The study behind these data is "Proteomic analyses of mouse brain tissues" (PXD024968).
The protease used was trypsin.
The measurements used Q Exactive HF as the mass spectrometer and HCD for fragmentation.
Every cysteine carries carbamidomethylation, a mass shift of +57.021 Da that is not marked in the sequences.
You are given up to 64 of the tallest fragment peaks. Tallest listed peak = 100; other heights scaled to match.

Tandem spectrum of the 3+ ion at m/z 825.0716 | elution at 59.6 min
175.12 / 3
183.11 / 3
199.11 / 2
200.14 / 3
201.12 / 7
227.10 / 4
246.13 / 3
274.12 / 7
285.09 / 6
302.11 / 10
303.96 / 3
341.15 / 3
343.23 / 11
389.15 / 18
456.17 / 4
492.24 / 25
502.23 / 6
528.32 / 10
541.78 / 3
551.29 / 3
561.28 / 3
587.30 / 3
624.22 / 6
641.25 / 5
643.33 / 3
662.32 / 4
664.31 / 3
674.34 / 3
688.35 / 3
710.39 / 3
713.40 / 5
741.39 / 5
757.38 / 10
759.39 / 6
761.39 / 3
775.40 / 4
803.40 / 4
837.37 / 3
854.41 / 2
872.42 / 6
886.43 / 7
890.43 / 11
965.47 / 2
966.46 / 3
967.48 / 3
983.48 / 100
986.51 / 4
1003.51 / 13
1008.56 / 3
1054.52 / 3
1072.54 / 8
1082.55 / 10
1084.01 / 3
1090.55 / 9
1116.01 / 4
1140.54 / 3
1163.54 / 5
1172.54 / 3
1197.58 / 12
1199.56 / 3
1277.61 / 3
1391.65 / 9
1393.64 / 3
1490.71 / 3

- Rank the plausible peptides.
  1) EVTKETAMLSWDVPENDGGAPVK (very high, 99%)

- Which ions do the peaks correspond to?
  y3 343.23, y6 528.32, y7 643.33, y8 757.38, y9 886.43, y10 983.48, y10²⁺ 492.24, y11 1082.55, y11²⁺ 541.78, y12 1197.58, b5 587.30, b6 688.35, b7 759.39, b8 890.43, b9 1003.51, b10 1090.55, b12 1391.65, b13 1490.71, y10-H2O 965.47, y10-NH3 966.46, b8-H2O 872.42, b10-H2O 1072.54, a2 201.12, internal PE-CO 199.11, internal PE 227.10, internal SW-CO 246.13, internal SW 274.12, internal WD 302.11, internal PEN 341.15, internal SWD 389.15, internal PEND 456.17, internal LSWD 502.23

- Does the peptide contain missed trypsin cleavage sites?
  1, C-terminal to K4.

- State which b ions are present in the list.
  b5, b6, b7, b8, b9, b10, b12 and b13.

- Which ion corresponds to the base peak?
  m/z 983.48 is due to y10, that is, the last 10 residues (PENDGGAPVK), charge 1+.